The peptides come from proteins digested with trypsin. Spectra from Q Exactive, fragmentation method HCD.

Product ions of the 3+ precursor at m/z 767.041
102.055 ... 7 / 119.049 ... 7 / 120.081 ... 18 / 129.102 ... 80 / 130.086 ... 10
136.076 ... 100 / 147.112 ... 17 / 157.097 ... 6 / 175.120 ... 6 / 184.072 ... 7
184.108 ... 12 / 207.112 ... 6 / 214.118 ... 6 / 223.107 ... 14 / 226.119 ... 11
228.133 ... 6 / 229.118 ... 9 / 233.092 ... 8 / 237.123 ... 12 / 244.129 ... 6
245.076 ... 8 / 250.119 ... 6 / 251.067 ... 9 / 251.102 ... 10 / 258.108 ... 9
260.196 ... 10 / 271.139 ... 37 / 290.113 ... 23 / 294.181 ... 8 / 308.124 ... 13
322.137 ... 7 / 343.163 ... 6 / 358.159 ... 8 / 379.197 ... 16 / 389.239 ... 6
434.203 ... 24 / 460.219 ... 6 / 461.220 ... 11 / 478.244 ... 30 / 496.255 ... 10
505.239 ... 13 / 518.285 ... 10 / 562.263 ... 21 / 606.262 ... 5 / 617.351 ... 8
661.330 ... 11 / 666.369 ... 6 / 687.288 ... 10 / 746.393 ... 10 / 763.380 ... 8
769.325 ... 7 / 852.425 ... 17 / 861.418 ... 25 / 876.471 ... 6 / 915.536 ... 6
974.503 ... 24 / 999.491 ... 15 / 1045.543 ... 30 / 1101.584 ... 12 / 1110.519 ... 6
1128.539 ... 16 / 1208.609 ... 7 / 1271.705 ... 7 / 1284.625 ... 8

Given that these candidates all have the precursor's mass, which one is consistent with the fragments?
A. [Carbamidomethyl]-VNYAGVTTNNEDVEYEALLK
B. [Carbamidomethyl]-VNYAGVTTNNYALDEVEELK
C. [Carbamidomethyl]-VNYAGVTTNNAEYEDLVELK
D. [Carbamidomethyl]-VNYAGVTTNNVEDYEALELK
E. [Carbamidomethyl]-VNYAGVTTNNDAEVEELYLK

B
b and y ions matched to peaks: 9 for A, 16 for B, 10 for C, 10 for D and 9 for E.

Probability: 0.90
Fragment ions: imm(E) at 102.055, a1 at 129.102, y1-NH3 at 130.086, imm(Y) at 136.076, y1 at 147.112, b1 at 157.097, internal AGV at 228.133, internal LD at 229.118, internal DE at 245.076, y2 at 260.196, b2 at 271.139, internal LDE at 358.159, y3 at 389.239, b3 at 434.203, b4 at 505.239, y4 at 518.285, b5 at 562.263, y5 at 617.351, b6 at 661.330, y6 at 746.393, y7 at 861.418, y8 at 974.503, y9 at 1045.543, y10 at 1208.609